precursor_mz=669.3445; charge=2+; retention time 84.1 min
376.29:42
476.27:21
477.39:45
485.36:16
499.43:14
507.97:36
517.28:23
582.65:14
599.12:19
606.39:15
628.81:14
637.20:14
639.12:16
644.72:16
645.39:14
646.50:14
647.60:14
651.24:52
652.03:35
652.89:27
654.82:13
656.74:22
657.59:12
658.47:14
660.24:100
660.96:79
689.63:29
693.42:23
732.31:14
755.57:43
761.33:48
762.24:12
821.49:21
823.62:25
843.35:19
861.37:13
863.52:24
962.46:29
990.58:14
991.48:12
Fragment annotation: 376.29 y_1 | 477.39 y_2 | 606.39 y_3 | 693.42 y_4 | 821.49 y_5 | 517.28 b_4 | 645.39 b_5 | 732.31 b_6 | 861.37 b_7 | 962.46 b_8 | 843.35 b_7-H2O | 660.24 parent-H2O(2+)
Call: [Acetyl]-METLQSETK[TMT6plex]
Assignment confidence: 99%
Molecular formula: C53[13C]4H97N12[15N]O21S; Precursor mass error: -0.2 ppm; Matched intensity: 35%; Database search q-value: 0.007; Organism: Homo sapiens; Precursor neutral mass: 1336.674 Da

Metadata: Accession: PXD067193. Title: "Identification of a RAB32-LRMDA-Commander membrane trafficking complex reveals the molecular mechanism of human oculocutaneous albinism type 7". The biological material was derived from Homo sapiens. Experimental condition: material: GFP-trap pulldown from cultured cells; treatment: GFP-trap pull-down; method: TMT 10plex, high-pH fractionated, SPS-MS3, Proteome Discoverer result file. Enzymatic digestion was performed using trypsin. MS/MS fragmentation: CID. The fragment scans are low resolution (about ±0.5 m/z).